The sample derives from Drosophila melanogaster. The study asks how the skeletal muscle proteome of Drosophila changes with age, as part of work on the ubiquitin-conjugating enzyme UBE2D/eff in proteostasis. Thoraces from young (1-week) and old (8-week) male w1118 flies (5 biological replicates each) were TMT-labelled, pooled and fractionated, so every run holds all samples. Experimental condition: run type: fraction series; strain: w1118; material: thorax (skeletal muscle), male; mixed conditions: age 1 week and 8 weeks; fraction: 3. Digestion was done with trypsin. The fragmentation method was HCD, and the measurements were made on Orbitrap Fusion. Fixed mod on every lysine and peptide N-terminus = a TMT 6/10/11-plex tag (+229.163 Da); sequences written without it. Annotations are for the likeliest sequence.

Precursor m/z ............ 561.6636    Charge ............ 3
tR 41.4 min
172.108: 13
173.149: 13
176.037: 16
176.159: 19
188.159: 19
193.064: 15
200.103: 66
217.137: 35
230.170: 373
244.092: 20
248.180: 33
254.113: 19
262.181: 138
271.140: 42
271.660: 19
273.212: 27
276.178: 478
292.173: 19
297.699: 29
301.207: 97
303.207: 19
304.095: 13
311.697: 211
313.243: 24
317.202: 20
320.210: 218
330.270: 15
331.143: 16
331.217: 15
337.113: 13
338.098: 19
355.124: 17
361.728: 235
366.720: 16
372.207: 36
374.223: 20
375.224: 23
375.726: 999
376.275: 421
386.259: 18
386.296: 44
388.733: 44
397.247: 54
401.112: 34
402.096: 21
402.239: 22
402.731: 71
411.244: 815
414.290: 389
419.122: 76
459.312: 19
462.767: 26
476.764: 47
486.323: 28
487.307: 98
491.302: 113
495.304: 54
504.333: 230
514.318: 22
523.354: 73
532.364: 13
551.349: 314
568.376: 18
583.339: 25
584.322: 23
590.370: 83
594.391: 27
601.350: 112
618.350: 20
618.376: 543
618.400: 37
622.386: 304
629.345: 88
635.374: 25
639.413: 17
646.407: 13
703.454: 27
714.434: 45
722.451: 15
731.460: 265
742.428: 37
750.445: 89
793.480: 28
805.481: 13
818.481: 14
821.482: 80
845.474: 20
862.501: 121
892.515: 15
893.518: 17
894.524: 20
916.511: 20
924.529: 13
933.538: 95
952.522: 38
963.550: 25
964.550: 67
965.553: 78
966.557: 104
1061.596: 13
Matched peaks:
- y1, 376.28
- y2, 504.33
- y3, 618.38
- y4, 731.46
- y5, 862.50
- y6, 933.54
- y7, 1061.60
- b1, 301.21
- b2, 414.29
- b3, 551.35
- b3^2+, 276.18
- b4, 622.39
- b4^2+, 311.70
- b5, 750.45
- b5^2+, 375.73
- b6, 821.48
- b6^2+, 411.24
- b7, 952.52
- b7^2+, 476.76
- y2-H2O, 486.32
- y2-NH3, 487.31
- y3-NH3, 601.35
- y4-NH3, 714.43
- y5-NH3, 845.47
- y6-NH3, 916.51
- b5-H2O^2+, 366.72
- b6-H2O^2+, 402.24
- b6-NH3^2+, 402.73
- a1, 273.21
- a2, 386.30
- a3, 523.35
- a4, 594.39
- a5, 722.45
- a7, 924.53
- AQ-CO internal, 172.11
- AQ internal, 200.10
- AQA internal, 271.14
- QAM internal, 331.14
- intact tag, 230.17
Possible peptides:
1. ALHAQAMINQK - 0.99
Mods: only the fixed ones
Chemical formula: C68[13C]8H129N19[15N]2O19S
Theoretical neutral mass: 1681.9703 Da
Matched intensity: 74%
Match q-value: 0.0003
From protein: Combover, isoform A (cmb, Q9VU76)
Location: 524-534
Neutral mass: 1681.969 Da
Order taken from the database: none